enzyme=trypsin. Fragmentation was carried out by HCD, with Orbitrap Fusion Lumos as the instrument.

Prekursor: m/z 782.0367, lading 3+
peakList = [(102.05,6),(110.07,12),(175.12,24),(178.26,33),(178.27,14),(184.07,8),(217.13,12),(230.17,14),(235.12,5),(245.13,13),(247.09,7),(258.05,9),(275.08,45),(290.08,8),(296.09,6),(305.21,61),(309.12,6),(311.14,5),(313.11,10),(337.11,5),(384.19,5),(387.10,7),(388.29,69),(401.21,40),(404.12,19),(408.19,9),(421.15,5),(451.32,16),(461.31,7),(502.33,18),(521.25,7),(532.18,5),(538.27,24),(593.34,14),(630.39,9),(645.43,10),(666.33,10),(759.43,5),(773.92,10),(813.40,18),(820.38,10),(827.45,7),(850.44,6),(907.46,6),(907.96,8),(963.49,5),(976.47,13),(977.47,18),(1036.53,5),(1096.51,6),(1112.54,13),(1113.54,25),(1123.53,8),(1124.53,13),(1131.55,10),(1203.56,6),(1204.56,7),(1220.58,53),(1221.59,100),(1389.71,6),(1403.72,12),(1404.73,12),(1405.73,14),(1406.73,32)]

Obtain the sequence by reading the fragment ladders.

A neutral mass of 2343.088 Da follows from the precursor at m/z 782.0367 with charge 3+.

y ions in order from the C-terminus, measured from water plus a proton (19.018):
y1 175.12: +156.10 = R
y3 401.21: +226.09 = a gap consistent with E + P
y4 538.27: +137.06 = H
y5 666.33: +128.06 = Q
y6 813.40: +147.07 = F
y7 976.47: +163.07 = Y
y8 1123.53: +147.06 = F
y9 1220.58: +97.05 = P
From the end of the y ladder to the whole peptide (MH+): 1123.52 = a gap, not read here

b ions, from the N-terminus, starting at a proton (1.007):
b2 275.08: +274.07 = a gap consistent with C(+57.02) + N
b3 404.12: +129.04 = E
b4 532.18: +128.06 = Q
b6 1124.53: +592.35 = a gap consistent with C(+57.02) + K(+304.21)

That gives <gap 274.07>EQ<gap 592.35>PFYFQH<gap 226.09>R; these steps do not settle the rest.

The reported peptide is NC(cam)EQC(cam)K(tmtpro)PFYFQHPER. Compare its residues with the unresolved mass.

NC(cam) weighs 274.074, for the gap of 274.07.
C(cam)K(tmtpro) weighs 592.333, for the gap of 592.35.
PE weighs 226.095, for the gap of 226.09.
Whole peptide: calculated 2343.085 Da, measured 2343.088.

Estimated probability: 0.99
Identified fragments:
102.05 immonium E
110.07 immonium H
175.12 y1
217.13 PF-CO internal
235.12 HP internal
245.13 PF internal
247.09 a2
258.05 b2-NH3
275.08 b2
290.08 C(cam)E internal
305.21 tag ion
311.14 FY internal
384.19 y3-NH3
387.10 b3-NH3
401.21 y3
404.12 b3
408.19 PFY internal
521.25 y4-NH3
532.18 b4
538.27 y4
593.34 C(cam)K(tmtpro) internal
666.33 y5
813.40 y6
820.38 PFYFQH internal
850.44 EQC(cam)K(tmtpro) internal
976.47 y7
1123.53 y8
1124.53 b6
1203.56 b7-H2O
1204.56 b7-H2O isotope
1220.58 y9